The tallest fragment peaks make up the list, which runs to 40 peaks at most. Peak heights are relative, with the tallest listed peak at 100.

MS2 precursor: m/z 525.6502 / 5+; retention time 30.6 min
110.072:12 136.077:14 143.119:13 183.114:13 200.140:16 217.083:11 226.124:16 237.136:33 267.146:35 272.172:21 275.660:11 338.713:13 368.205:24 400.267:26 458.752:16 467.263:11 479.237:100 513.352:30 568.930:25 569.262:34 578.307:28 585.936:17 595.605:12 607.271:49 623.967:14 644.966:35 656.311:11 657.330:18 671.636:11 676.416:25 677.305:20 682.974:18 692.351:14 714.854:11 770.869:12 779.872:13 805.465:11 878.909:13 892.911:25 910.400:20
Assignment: VHGGQVNLDM(ox)EDHQDQEYIKPR
Posterior probability: 99%
Modifications: oxidation on M10
Chemical formula: C110H170N34O39S
Calculated mass: 2623.2085 Da
Precursor neutral mass: 2623.215 Da
Peak assignments: 110.07 is imm. H, 136.08 is imm. Y, 237.14 is b2, 272.17 is y2, 338.71 is y5^2, 400.27 is y3, 458.75 is y7-NH3^2, 467.26 is y7^2, 479.24 is b5, 513.35 is y4, 568.93 is y13^3, 569.26 is y13^3 iso1, 578.31 is b6, 607.27 is b16^3, 644.97 is y15^3, 657.33 is y10^2, 676.42 is y5, 682.97 is y16^3, 692.35 is b7, 714.85 is y11^2, 770.87 is y12-NH3^2, 805.47 is y6, 910.40 is b16^2

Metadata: Sample from Homo sapiens. Fragmentation: HCD.